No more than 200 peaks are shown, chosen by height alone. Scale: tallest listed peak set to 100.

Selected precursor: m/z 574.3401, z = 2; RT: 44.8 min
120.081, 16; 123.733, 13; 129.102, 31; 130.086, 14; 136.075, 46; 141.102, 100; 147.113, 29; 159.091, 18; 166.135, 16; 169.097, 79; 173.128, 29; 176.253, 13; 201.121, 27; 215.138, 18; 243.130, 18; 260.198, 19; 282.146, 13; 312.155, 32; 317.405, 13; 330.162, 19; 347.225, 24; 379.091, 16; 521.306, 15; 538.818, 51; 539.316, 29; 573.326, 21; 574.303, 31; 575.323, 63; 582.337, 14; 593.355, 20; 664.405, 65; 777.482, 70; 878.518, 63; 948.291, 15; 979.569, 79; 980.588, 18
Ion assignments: 120.081 -> imm(F), 129.102 -> y1-H2O, 130.086 -> y1-NH3, 141.102 -> a2, 147.113 -> y1, 169.097 -> b2, 173.128 -> internal-SL-CO, 201.121 -> internal-SL, 215.138 -> internal-TL, 260.198 -> y2, 347.225 -> y3, 538.818 -> y10++, 539.316 -> y10++ isotope, 593.355 -> y5, 664.405 -> y6, 777.482 -> y7, 878.518 -> y8, 979.569 -> y9
Rank 1: APTTLAFVSLK (secure, 99%)
Mods: none
Formula: C54H90N12O15
Calculated mass: 1146.6649 Da
Intensity explained: 66%
Protein's organism: Bacillus subtilis
Measured neutral mass: 1146.666 Da
Order not fixed by the main ion series: F7-V8

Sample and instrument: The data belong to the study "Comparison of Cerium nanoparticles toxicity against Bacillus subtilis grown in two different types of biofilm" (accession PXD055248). Organism of origin: Bacillus subtilis. Sample conditions: strain: NCIB3610. Proteins were digested with trypsin. The experiment used Q Exactive as its mass spectrometer.